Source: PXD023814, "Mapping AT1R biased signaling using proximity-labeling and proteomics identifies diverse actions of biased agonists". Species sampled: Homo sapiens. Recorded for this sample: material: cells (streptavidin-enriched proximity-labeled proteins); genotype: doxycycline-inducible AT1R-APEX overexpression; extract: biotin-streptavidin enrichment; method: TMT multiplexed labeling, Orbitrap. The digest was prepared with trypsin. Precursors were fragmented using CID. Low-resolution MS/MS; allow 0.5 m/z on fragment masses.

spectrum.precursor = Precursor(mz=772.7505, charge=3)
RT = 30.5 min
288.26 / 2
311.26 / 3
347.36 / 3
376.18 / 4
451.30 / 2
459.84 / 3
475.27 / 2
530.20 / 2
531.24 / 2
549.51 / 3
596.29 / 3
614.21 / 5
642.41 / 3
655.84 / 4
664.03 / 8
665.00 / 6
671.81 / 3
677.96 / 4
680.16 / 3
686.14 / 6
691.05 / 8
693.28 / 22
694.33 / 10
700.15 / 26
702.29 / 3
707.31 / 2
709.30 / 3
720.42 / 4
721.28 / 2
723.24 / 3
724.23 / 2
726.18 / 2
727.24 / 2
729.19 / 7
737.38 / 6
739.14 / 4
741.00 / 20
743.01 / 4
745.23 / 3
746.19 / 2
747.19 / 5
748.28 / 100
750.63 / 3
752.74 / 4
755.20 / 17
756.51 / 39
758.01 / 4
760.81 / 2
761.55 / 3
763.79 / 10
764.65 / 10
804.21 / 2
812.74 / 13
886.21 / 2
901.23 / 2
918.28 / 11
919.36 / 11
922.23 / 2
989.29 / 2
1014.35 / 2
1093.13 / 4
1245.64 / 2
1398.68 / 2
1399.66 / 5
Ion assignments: 614.21: b(3) | 691.05: b(11)-H2O^2+ | 693.28: y(7) | 694.33: y(7) isotope | 700.15: b(11)^2+ | 727.24: b(4) | 748.28: b(12)^2+ | 756.51: a(5) | 812.74: b(13)^2+ | 918.28: y(9) | 989.29: y(10) | 1398.68: b(11)
Best candidate: (+229.16)-RPMLGPSEETAPQPPPAGVR (very likely)
Mods: a TMT 6/10/11-plex tag on the N-terminus | Cleavages seen: 6 of 19 | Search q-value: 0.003 | Source protein: Capping protein-inhibiting regulator of actin dynamics (CRACD, Q6ZU35) | Position in protein: 748-767 | Organism: Homo sapiens | Observed mass: 2315.230 Da | Order not fixed by the main ion series: R1-M3, G5-T10, P14-R20